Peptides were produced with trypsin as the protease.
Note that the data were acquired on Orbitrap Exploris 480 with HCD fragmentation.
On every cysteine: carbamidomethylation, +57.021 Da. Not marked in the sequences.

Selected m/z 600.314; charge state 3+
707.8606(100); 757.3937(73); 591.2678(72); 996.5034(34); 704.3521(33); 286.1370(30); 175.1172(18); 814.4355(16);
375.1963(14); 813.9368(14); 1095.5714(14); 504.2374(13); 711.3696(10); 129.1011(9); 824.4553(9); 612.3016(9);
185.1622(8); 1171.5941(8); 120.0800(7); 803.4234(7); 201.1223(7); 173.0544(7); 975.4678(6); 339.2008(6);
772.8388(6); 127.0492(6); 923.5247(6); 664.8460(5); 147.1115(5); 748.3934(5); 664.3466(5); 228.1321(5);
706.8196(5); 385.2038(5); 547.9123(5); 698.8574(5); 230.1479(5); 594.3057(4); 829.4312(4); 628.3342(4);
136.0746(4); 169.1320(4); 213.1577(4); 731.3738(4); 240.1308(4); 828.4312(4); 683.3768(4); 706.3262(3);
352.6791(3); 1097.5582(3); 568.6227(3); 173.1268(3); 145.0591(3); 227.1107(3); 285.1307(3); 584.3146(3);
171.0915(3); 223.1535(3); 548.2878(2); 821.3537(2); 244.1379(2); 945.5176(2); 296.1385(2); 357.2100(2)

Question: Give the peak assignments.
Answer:
145.0591 → a2
173.0544 → b2
173.1268 → internal-LS-CO
175.1172 → y1
185.1622 → internal-LV-CO
201.1223 → internal-LS
213.1577 → internal-LV
244.1379 → internal-SR
286.1370 → b3
296.1385 → y5++
352.6791 → y6++
357.2100 → a4
375.1963 → y3
385.2038 → b4
504.2374 → y4
548.2878 → b11++
591.2678 → y5
594.3057 → p-H2O+++
628.3342 → b6
664.3466 → y12++
664.8460 → y12++ 13C
698.8574 → y13-H2O++
704.3521 → y6
707.8606 → y13++
748.3934 → b15++
757.3937 → y14++
803.4234 → y7
813.9368 → y15++
814.4355 → y15++ 13C
824.4553 → b8
975.4678 → y9
996.5034 → b10
1095.5714 → b11
1171.5941 → y11

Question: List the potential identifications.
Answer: GDLVSRPVGDVLSEAER
Certainty: 0.99

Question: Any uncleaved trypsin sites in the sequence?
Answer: Zero.